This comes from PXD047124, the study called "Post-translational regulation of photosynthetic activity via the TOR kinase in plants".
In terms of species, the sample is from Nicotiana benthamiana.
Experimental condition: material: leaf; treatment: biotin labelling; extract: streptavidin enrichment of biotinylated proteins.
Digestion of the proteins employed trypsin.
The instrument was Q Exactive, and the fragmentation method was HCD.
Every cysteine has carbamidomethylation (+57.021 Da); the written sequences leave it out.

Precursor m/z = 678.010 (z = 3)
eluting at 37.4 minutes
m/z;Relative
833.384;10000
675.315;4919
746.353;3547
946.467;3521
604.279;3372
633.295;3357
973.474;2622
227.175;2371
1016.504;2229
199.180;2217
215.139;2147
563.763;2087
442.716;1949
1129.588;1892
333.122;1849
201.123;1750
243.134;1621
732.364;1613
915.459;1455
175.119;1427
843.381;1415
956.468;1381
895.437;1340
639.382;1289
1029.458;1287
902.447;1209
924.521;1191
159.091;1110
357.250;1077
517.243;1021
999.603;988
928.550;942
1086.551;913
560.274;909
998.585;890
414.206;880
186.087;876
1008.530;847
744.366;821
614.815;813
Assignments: {"175.119": "y1", "517.243": "y4", "604.279": "y5", "675.315": "y6", "746.353": "y7", "833.384": "y8", "946.467": "y9", "186.087": "b2", "333.122": "b3", "744.366": "b8", "973.474": "b11", "1086.551": "b12", "915.459": "y19-NH3++", "199.180": "internal-LI-CO", "201.123": "internal-IS", "215.139": "internal-LT", "227.175": "internal-LI"}
Possible peptides: {"NAM[Oxidation]IGGALTGALISAASNNNR": "99%"}
Modified residues: oxidation on M3
Monoisotopic mass: 2031.0167 Da
Measured neutral mass: 2031.008 Da
Order not shown by the fragments: N1-A2, I4-L8, T9-A11